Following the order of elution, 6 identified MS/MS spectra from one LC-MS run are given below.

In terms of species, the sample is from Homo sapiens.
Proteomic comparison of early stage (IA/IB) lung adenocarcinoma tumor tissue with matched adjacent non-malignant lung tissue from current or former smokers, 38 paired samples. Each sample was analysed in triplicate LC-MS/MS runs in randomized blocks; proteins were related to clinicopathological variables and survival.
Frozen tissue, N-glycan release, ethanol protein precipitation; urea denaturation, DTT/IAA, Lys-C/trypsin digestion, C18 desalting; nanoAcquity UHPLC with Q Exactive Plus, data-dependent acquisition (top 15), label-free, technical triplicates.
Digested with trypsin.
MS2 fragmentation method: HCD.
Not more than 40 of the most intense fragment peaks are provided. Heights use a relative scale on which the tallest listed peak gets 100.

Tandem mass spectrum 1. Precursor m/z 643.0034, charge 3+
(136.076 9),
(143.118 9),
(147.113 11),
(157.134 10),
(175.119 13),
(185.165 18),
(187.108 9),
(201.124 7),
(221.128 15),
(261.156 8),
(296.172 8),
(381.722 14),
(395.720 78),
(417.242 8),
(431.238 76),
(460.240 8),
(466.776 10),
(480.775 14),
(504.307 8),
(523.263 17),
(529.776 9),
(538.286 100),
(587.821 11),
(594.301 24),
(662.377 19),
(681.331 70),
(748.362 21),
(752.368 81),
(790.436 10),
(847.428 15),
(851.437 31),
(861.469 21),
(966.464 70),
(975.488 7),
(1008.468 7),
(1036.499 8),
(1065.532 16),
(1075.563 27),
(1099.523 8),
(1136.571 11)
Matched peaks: 175.119 y1 | 296.172 b5^2 | 395.720 b7^2 | 431.238 b8^2 | 480.775 b9^2 | 504.307 b4 | 523.263 y4 | 529.776 b10-NH3^2 | 538.286 b10^2 | 587.821 b11^2 | 594.301 y5 | 662.377 b6 | 681.331 y6 | 752.368 y7 | 790.436 b7 | 851.437 y8 | 861.469 b8 | 966.464 y9 | 1065.532 y10 | 1075.563 b10 | 1136.571 y11
Best candidate: RPLHSAQAVDVASASNFR via the M+1 peak
How sure: 0.90
Mods: none; Theoretical neutral mass: 1924.9868 Da; Bonds covered: 12 of 17; Order taken from the database: R1-H4, S15-F17

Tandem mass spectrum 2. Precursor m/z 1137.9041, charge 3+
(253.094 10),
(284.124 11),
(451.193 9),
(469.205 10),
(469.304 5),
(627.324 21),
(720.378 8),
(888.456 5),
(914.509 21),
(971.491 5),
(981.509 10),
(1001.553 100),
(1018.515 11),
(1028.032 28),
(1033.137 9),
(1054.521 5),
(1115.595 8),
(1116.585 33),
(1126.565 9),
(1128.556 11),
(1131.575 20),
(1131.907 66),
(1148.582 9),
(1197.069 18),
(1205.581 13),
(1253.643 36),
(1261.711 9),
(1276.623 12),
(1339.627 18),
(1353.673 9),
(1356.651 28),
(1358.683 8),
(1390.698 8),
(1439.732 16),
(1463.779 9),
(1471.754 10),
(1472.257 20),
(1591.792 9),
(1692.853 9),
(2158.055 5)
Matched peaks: 253.094 internal HD | 284.124 internal PGE | 451.193 b5-H2O | 469.205 b5 | 627.324 y12^2 | 720.378 y14^2 | 1001.553 y10 | 1028.032 y19^2 | 1116.585 y11 | 1128.556 b11 | 1131.575 prec-H2O^3 | 1131.907 prec-NH3^3 | 1197.069 b22-NH3^2 | 1205.581 b22^2 | 1253.643 y12 | 1339.627 b13-NH3 | 1353.673 b26^2 | 1356.651 b13 | 1439.732 y14 | 1471.754 y27^2 | 1472.257 y27^2 isotope | 2158.055 b20
Best candidate: QGPGEPPPRPDLDPELYLSVHDPAGALQAAFR via the M+1 peak
How sure: 0.90
Mods: none; Theoretical neutral mass: 3409.7055 Da; Bonds covered: 8 of 31; Order taken from the database: Q1-E5, P6-D11, L12-D13, P14-L18, S19-V20, P23-A26, L27-R32

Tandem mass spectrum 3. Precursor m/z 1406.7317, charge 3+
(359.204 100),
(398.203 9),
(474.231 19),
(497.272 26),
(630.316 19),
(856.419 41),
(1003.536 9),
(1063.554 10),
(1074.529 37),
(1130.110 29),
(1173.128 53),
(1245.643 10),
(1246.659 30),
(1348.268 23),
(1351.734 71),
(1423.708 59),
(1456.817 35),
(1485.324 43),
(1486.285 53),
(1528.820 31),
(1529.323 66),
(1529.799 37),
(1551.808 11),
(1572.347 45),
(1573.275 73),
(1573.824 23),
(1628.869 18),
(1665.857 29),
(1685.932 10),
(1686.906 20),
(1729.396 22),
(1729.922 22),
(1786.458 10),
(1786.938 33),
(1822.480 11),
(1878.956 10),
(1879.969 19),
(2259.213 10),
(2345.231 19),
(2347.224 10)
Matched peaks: 359.204 y3 | 474.231 y4 | 630.316 y6 | 856.419 y8 | 1003.536 y18^2 | 1074.529 b10 | 1173.128 y21^2 | 1246.659 y22^2 | 1351.734 y24^2 | 1423.708 y13 | 1456.817 y26^2 | 1485.324 y27^2 | 1528.820 y28^2 | 1529.323 y28^2 isotope | 1551.808 y14 | 1572.347 y29^2 | 1628.869 y30^2 | 1665.857 y15 | 1729.396 y32^2 | 1729.922 b32^2 | 1786.458 y33^2 | 1878.956 y35^2 | 2345.231 y21
Best candidate: VDVFNANSNLSSGPLPIFPLEQLVNKPVEELPEGVDPSR via the M+1 peak
How sure: 0.85
Mods: none; Theoretical neutral mass: 4216.1692 Da; Bonds covered: 20 of 38; Order taken from the database: V1-F4, N5-A6, S8-N9, P14-L15, P16-I17, P19-E21, Q22-V24, P27-L31, G34-V35, P37-R39

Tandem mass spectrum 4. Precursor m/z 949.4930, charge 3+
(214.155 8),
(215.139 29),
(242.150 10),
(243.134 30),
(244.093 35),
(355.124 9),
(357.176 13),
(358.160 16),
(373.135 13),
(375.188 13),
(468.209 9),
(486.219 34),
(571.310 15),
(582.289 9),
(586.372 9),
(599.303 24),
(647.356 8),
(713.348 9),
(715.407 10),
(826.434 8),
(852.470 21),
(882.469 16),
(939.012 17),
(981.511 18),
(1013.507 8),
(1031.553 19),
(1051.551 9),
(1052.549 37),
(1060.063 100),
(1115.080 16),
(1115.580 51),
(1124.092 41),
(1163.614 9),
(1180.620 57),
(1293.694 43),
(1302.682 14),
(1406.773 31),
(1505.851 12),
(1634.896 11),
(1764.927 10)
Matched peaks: 214.155 internal QL-CO | 215.139 a2 | 242.150 internal QL | 243.134 b2 | 244.093 internal DQ | 355.124 internal EDQ-H2O | 357.176 internal DQL | 358.160 b3 | 373.135 internal EDQ | 468.209 b4-H2O | 486.219 b4 | 571.310 a5 | 582.289 y10-NH3^2 | 586.372 y5 | 599.303 b5 | 647.356 y11^2 | 715.407 y6 | 852.470 y7 | 882.469 y15^2 | 939.012 y16^2 | 981.511 y8 | 1031.553 y18^2 | 1051.551 y19-NH3^2 | 1052.549 y9 | 1060.063 y19^2 | 1115.080 y20-H2O^2 | 1115.580 y20-NH3^2 | 1124.092 y20^2 | 1180.620 y10 | 1293.694 y11 | 1406.773 y12 | 1505.851 y13 | 1634.896 y14
Best candidate: LEDQLQGGQLEEVILQAEHELNLAR via the M+1 peak
How sure: 0.90
Mods: none; Theoretical neutral mass: 2844.4618 Da; Bonds covered: 18 of 24; Order taken from the database: L1-E2, G8-Q9, L21-R25

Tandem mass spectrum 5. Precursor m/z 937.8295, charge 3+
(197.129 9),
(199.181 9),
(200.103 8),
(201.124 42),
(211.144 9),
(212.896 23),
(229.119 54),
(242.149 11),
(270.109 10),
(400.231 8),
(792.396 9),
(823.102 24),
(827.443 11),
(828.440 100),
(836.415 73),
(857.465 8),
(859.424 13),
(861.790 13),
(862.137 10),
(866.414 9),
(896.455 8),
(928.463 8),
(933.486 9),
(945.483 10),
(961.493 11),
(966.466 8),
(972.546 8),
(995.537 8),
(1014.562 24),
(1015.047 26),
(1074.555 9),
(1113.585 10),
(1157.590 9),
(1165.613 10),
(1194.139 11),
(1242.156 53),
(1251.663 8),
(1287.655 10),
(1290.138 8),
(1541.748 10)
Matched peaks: 201.124 a2 | 229.119 b2 | 270.109 internal PGD | 400.231 y3 | 828.440 y23^3 | 857.465 y15^2 | 859.424 y7 | 1014.562 y18^2 | 1242.156 y23^2 | 1287.655 y11
Best candidate: EVVPGDSVNSLLSILDVITGHQHPQR via the M+1 peak
How sure: 0.90
Mods: none; Theoretical neutral mass: 2809.4723 Da; Bonds covered: 7 of 25; Order taken from the database: E1-V2, P4-V8, N9-L11, L12-L15, D16-T19, G20-H23, P24-R26

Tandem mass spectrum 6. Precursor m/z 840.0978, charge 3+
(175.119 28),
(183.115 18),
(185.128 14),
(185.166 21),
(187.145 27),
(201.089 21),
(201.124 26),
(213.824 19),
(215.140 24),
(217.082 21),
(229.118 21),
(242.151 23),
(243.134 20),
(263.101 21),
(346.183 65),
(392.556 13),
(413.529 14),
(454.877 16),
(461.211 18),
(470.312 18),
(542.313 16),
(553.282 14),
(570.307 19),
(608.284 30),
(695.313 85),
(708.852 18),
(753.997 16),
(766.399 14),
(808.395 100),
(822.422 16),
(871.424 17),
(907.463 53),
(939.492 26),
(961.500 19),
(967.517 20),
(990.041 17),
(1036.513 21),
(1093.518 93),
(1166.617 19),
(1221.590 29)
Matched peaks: 175.119 y1 | 183.115 internal LS-H2O | 201.124 internal LS | 215.140 internal EI-CO | 217.082 internal SE | 229.118 internal EV | 242.151 internal IQ | 243.134 internal EI | 263.101 internal FD | 346.183 y3 | 461.211 y4 | 542.313 a5 | 553.282 b5-NH3 | 570.307 b5 | 608.284 y5 | 695.313 y6 | 808.395 y7 | 907.463 y8 | 1036.513 y9 | 1093.518 y10 | 1221.590 y11
Best candidate: AVWNVLGNLSEIQGEVLSFDGNR via the M+1 peak
How sure: 0.90
Mods: none; Theoretical neutral mass: 2516.2660 Da; Bonds covered: 11 of 22; Order taken from the database: A1-V5, L6-I12, G21-N22